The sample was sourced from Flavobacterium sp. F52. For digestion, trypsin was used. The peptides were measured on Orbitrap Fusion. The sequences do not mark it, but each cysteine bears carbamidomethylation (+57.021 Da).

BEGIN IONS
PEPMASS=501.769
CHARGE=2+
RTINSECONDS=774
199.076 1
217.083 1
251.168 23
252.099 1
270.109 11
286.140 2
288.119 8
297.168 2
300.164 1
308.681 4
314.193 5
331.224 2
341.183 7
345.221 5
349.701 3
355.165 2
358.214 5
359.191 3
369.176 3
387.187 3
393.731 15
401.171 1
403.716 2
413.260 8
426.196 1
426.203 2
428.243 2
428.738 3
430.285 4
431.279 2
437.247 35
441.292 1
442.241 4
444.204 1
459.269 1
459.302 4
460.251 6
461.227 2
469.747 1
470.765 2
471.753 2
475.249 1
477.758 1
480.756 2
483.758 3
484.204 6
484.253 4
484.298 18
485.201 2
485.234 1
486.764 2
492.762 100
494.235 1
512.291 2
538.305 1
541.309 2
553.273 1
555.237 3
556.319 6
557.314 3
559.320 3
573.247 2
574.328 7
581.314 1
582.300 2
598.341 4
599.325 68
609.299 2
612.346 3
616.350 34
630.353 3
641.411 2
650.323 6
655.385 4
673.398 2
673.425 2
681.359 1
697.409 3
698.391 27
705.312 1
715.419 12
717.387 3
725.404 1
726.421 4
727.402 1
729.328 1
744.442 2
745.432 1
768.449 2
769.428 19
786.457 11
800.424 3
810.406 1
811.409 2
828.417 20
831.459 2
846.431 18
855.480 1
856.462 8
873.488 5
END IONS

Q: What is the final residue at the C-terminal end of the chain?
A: Arginine, R.

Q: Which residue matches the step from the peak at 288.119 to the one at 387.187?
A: The gap amounts to 99.068; the matching residue is valine (V) at residue mass 99.068.

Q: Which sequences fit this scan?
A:
1) ESAVDAVRR (prob. 0.99)

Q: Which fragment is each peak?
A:
ion	m/z
b2	217.083
y4²⁺	251.168
b3-H2O	270.109
internal-AVD	286.140
b3	288.119
y5-NH3²⁺	300.164
y5²⁺	308.681
y2-NH3	314.193
y2	331.224
y6-NH3²⁺	349.701
y6²⁺	358.214
a4	359.191
b4-H2O	369.176
b4	387.187
y7²⁺	393.731
y3-NH3	413.260
y8-H2O²⁺	428.243
y8-NH3²⁺	428.738
y3	430.285
y8²⁺	437.247
internal-DAVR	442.241
b5-H2O	484.204
y4-NH3	484.298
prec-H2O²⁺	492.762
b6-H2O	555.237
b6	573.247
y5-H2O	598.341
y5-NH3	599.325
y5	616.350
y6-H2O	697.409
y6-NH3	698.391
y6	715.419
y7-H2O	768.449
y7-NH3	769.428
y7	786.457
a8	800.424
b8-H2O	810.406
b8	828.417
y8-H2O	855.480
y8-NH3	856.462
y8	873.488

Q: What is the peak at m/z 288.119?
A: It is b3 at m/z 288.119: the first 3 residues (ESA), charge 1+.

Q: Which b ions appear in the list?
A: b2, b3, b4, b6 and b8.